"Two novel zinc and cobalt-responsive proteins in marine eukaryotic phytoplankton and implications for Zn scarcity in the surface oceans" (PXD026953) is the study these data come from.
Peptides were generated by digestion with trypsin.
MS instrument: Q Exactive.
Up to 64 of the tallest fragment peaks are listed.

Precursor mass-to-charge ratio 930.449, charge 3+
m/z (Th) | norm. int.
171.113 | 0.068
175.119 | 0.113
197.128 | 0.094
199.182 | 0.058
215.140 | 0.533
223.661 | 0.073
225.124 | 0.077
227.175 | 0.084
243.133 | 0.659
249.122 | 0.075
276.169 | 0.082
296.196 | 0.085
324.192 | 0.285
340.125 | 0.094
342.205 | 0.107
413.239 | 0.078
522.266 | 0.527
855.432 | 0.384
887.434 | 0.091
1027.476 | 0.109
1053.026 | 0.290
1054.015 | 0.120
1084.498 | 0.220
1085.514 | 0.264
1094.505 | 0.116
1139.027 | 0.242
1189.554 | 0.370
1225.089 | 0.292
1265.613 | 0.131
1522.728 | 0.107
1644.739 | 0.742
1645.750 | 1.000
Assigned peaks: internal VA 171.113, y1 175.119, internal VP 197.128, a2 215.140, b2-H2O 225.124, b2 243.133, internal FK 276.169, b3-H2O 324.192, b3 342.205, b4 413.239, y4 522.266, y7 855.432, y26+++ 887.434, y9 1027.476, y10 1084.498, y25-NH3++ 1265.613, y15 1644.739, y15 isotope 1645.750
Peptide matches: {"ELVATGNGGAFKPGFQMGGDFSVPSYR": "fairly confident, 90%"}
Share of listed intensity explained: 70%; Protein match: Oxygen-evolving enhancer protein 1 (PsbO, B8C4I5); Observed mass: 2788.325 Da; Order taken from the database: T5-K12, P13-M17, G19-D20, F21-V23, P24-Y26